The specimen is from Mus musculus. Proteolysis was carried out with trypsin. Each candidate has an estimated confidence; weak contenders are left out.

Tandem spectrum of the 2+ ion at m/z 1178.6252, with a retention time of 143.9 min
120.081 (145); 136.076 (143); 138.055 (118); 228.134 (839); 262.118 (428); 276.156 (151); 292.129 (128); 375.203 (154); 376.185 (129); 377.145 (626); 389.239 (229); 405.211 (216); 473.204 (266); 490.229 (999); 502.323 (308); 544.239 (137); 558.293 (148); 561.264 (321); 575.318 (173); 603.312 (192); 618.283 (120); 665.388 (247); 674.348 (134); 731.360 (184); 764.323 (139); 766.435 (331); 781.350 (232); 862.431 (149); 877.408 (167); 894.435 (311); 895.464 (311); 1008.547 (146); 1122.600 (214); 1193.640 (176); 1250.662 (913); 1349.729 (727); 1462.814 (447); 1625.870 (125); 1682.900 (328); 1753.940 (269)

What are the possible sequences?
INFDIAGYIVGANIETYLLEK (confidence 99%)

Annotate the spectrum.
immonium F (120.081), immonium Y (136.076), b2 (228.134), int(NF) (262.118), y2 (276.156), int(AGY) (292.129), b3 (375.203), int(FDI) (376.185), int(NFD) (377.145), y3 (389.239), int(IAGY) (405.211), b4-NH3 (473.204), b4 (490.229), y4 (502.323), a5 (575.318), b5 (603.312), y5 (665.388), b6 (674.348), y6 (766.435), b8-NH3 (877.408), b8 (894.435), y9 (1122.600), y10 (1193.640), y11 (1250.662), y12 (1349.729), y13 (1462.814), y14 (1625.870), y15 (1682.900), y16 (1753.940)